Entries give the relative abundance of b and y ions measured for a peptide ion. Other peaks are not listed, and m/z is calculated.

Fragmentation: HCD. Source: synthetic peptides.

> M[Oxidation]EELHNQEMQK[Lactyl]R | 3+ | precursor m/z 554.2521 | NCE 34
175.119 0.28 "y1"
188.121 0.01 "y2++"
252.150 0.03 "y3++"
277.085 0.10 "b2"
317.671 0.05 "y4++"
328.639 0.02 "b5++"
375.235 0.28 "y2"
385.661 0.04 "b6++"
406.128 0.10 "b3"
446.221 0.01 "y6++"
449.690 0.04 "b7++"
503.243 0.01 "y7++"
503.294 0.70 "y3"
514.211 0.02 "b8++"
519.212 0.09 "b4"
571.772 0.37 "y8++"
628.314 0.11 "y9++"
634.334 1.00 "y4"
656.271 0.03 "b5"
692.836 0.10 "y10++"
757.357 0.08 "y11++"
763.377 0.68 "y5"
770.314 0.04 "b6"
891.435 0.34 "y6"
898.372 0.02 "b7"
1005.478 0.53 "y7"
1027.415 0.02 "b8"
1142.537 0.07 "y8"
1255.621 0.01 "y9"

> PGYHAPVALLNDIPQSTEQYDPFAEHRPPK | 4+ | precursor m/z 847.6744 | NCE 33
147.113 0.16 "y1"
155.081 0.03 "b2"
171.113 0.05 "y3++"
244.166 0.06 "y2"
341.218 0.29 "y3"
361.685 0.05 "b7++"
397.203 0.16 "b8++"
453.745 0.23 "b9++"
455.204 0.04 "b4"
491.267 0.03 "y8++"
497.319 0.06 "y4"
510.287 0.04 "b10++"
526.241 0.27 "b5"
539.793 0.18 "y9++"
567.309 0.05 "b11++"
624.822 0.36 "b12++"
634.378 0.16 "y5"
676.325 0.19 "y17+++"
722.362 0.13 "b7"
763.421 0.04 "y6"
793.399 0.38 "b8"
834.458 0.07 "y7"
857.913 0.04 "y14++"
901.429 0.22 "y15++"
906.483 0.53 "b9"
952.481 0.12 "b18++"
965.458 0.07 "y16++"
978.498 0.04 "y26+++"
981.526 0.07 "y8"
1013.984 1.00 "y17++"
1019.567 0.11 "b10"
1070.526 0.08 "y18++"
1078.579 0.74 "y9"
1185.062 0.09 "y20++"
1193.606 0.11 "y10"
1248.637 0.28 "b12"
1356.670 0.08 "y11"
1361.721 0.10 "b13"

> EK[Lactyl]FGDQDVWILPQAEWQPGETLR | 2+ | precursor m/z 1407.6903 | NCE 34
175.119 0.09 "y1"
288.203 0.03 "y2"
330.166 0.10 "b2"
389.251 0.07 "y3"
477.234 0.05 "b3"
575.315 0.02 "y5"
649.283 0.02 "b5"
672.367 0.40 "y6"
800.426 0.06 "y7"
892.368 0.02 "b7"
986.505 0.16 "y8"
991.437 0.06 "b8"
1115.548 0.06 "y9"
1177.516 0.04 "b9"
1186.585 0.08 "y10"
1290.600 0.04 "b10"
1314.644 0.03 "y11"
1403.684 0.02 "b11"
1411.696 1.00 "y12"
1524.781 0.40 "y13"
1637.865 0.13 "y14"
1823.944 0.12 "y15"
1923.012 0.03 "y16"

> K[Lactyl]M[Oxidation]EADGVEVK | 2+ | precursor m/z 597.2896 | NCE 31
147.113 1.00 "y1"
246.181 0.33 "y2"
332.136 0.03 "b5++"
348.159 0.16 "b2"
360.647 0.02 "b6++"
375.224 0.12 "y3"
474.292 0.01 "y4"
477.201 0.23 "b3"
497.232 0.08 "y9++"
524.237 0.06 "b9++"
531.314 0.12 "y5"
646.341 0.26 "y6"
717.378 0.14 "y7"
720.287 0.03 "b6"
819.355 0.08 "b7"
846.420 0.53 "y8"
948.398 0.08 "b8"
993.456 0.30 "y9"

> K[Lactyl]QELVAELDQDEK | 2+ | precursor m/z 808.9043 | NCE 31
147.113 0.15 "y1"
276.155 0.23 "y2"
329.182 1.00 "b2"
391.182 0.21 "y3"
458.225 0.90 "b3"
492.274 0.01 "b8++"
519.241 0.36 "y4"
549.787 0.01 "b9++"
571.309 0.45 "b4"
634.268 0.33 "y5"
670.377 0.12 "b5"
741.414 0.03 "b6"
747.352 0.43 "y6"
870.457 0.04 "b7"
876.395 0.32 "y7"
947.432 0.94 "y8"
983.541 0.03 "b8"
1046.500 0.80 "y9"
1098.568 0.01 "b9"
1159.584 0.41 "y10"
1288.627 0.71 "y11"
1416.685 0.03 "y12"

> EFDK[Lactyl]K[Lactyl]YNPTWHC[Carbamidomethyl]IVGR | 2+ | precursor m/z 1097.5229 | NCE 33
175.119 1.00 "y1"
232.140 0.47 "y2"
331.209 0.29 "y3"
444.293 0.14 "y4"

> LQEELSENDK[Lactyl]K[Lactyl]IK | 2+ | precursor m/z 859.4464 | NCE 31
147.113 0.41 "y1"
242.150 0.99 "b2"
260.197 0.17 "y2"
371.193 0.51 "b3"
460.313 0.32 "y3"
500.235 0.30 "b4"
553.290 0.03 "y8++"
609.832 0.01 "y9++"
613.319 0.02 "b5"
660.429 0.31 "y4"
775.456 0.11 "y5"
786.394 0.02 "b12++"
802.904 0.02 "y12++"
829.394 0.09 "b7"
889.499 0.26 "y6"
943.437 0.03 "b8"
1018.542 0.16 "y7"
1058.464 0.06 "b9"
1105.573 1.00 "y8"
1218.658 0.35 "y9"
1258.580 0.01 "b10"
1347.700 0.21 "y10"
1476.743 0.38 "y11"
1604.801 0.04 "y12"

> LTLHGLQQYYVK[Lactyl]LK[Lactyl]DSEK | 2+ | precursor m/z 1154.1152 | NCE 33
147.113 0.30 "y1"
215.139 0.17 "b2"
363.187 0.68 "y3"
465.282 0.35 "b4"
478.214 0.69 "y4"
522.303 0.42 "b5"
635.388 0.33 "b6"
678.330 0.68 "y5"
763.446 0.31 "b7"
791.415 0.63 "y6"
891.505 0.24 "b8"
990.507 0.53 "y15++"
991.531 1.00 "y7"
1054.568 0.47 "b9"
1090.599 0.38 "y8"
1217.631 0.21 "b10"
1253.662 0.42 "y9"
1316.700 0.31 "b11"
1416.726 0.33 "y10"
1516.816 0.19 "b12"
1544.784 0.18 "y11"
1672.843 0.18 "y12"
1842.948 0.38 "y14"

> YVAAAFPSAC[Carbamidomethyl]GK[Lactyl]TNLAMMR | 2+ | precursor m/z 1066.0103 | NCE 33
175.119 0.60 "y1"
263.139 1.00 "b2"
306.159 0.18 "y2"
334.176 1.00 "b3"
405.213 0.70 "b4"
437.200 0.27 "y3"
476.250 0.39 "b5"
508.237 0.31 "y4"
735.364 0.20 "y6"
836.412 0.38 "y7"
1093.549 0.78 "y9"

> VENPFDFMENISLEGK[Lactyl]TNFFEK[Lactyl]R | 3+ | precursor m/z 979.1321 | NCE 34
175.119 0.89 "y1"
229.118 1.00 "b2"
343.161 0.33 "b3"
375.235 0.54 "y2"
504.278 0.26 "y3"
651.346 0.50 "y4"
798.414 0.26 "y5"
912.457 0.55 "y6"
980.418 0.80 "b8"
1013.505 0.71 "y7"
1213.621 0.22 "y8"
1270.643 0.90 "y9"
1399.685 0.44 "y10"
1599.801 0.24 "y12"

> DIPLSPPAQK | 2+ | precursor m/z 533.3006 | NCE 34
147.113 0.23 "y1"
229.118 0.12 "b2"
275.171 0.06 "y2"
326.171 0.09 "b3"
419.245 0.33 "y8++"
443.261 0.16 "y4"
540.314 0.82 "y5"
627.346 1.00 "y6"
740.430 0.29 "y7"
837.483 0.31 "y8"